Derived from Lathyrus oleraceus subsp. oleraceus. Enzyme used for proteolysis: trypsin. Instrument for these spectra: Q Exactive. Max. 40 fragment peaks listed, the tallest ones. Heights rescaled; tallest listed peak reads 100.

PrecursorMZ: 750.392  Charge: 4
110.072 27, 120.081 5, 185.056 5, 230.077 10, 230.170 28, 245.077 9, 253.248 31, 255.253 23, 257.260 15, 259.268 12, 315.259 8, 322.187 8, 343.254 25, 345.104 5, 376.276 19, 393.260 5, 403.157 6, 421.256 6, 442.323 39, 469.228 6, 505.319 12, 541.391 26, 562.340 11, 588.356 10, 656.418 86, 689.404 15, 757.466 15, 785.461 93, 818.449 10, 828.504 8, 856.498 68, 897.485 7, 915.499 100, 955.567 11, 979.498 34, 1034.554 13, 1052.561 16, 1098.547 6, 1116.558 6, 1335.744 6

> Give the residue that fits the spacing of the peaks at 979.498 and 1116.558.
Measured gap 137.060 versus residue mass 137.059: a match to histidine (H).

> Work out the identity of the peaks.
376.276 y1 +K(+229.16); 505.319 y2 +E; 979.498 y6; 1116.558 y7 +H; 343.254 b1 +(+229.16)-L; 442.323 b2 +V; 541.391 b3 +V; 656.418 b4 +D; 785.461 b5 +E; 856.498 b6 +A; 955.567 b7 +V; 588.356 y3-CH4SO; 689.404 y4-CH4SO; 818.449 y5-CH4SO; 915.499 y6-CH4SO; 1052.561 y7-CH4SO; 1098.547 y7-H2O; 1335.744 y10-CH4SO; 315.259 a1; 757.466 a5; 828.504 a6; 230.077 internal-ND; 245.077 internal-DE; 322.187 internal-ALH; 345.104 internal-NDD; 421.256 internal-VALH; 110.072 immonium H; 230.170 whole tag

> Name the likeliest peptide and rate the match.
{"(+229.16)-LVVDEAVNDDNSVVALHPETM(+15.99)EK(+229.16)": "99%"}

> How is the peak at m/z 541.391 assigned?
m/z 541.391 represents b3, namely the first 3 residues (LVV), charge 1+.